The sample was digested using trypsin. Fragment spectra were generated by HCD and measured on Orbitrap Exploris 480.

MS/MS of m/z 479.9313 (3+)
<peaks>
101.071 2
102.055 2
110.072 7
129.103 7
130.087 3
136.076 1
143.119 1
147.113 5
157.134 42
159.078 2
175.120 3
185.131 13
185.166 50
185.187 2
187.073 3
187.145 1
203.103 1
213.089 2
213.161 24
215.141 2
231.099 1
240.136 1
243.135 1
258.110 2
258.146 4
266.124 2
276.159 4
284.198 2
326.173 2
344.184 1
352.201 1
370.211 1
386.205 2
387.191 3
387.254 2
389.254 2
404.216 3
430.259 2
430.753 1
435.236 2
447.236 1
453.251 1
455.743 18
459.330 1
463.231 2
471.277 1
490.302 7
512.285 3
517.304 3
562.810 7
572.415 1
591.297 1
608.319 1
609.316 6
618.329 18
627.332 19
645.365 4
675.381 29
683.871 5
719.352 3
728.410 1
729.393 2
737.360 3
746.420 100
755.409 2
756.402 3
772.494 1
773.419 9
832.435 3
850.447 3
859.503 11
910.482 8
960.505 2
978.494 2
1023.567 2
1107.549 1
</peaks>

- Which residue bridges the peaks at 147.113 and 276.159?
  Difference 129.046, in line with glutamate (E) (residue mass 129.043).

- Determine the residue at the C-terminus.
  Lysine (K).

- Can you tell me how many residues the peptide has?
  12 residues in total.

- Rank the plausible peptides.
  ALETIHQQIQEK
How sure: 99%

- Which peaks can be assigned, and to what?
  157.134 = a2, 627.332 = y10^2, 455.743 = y7^2, 618.329 = y10-H2O^2, 185.131 = b2, 773.419 = y6, 910.482 = y7, 562.810 = y9^2, 129.103 = y1-H2O, 110.072 = imm. H, 147.113 = y1, 683.871 = y11^2, 258.146 = y2-H2O, 276.159 = y2, 645.365 = y5, 517.304 = y4, 130.087 = y1-NH3, 512.285 = y8^2, 404.216 = y3, 387.191 = y3-NH3, 756.402 = y6-NH3, 101.071 = imm. Q, 102.055 = imm. E, 386.205 = y3-H2O, 326.173 = internal-LET-H2O, 1023.567 = y8, 755.409 = y6-H2O, 344.184 = internal-LET, 352.201 = internal-TIH, 370.211 = internal-QQI, 447.236 = y7-NH3^2

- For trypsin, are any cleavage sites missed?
  The peptide contains none.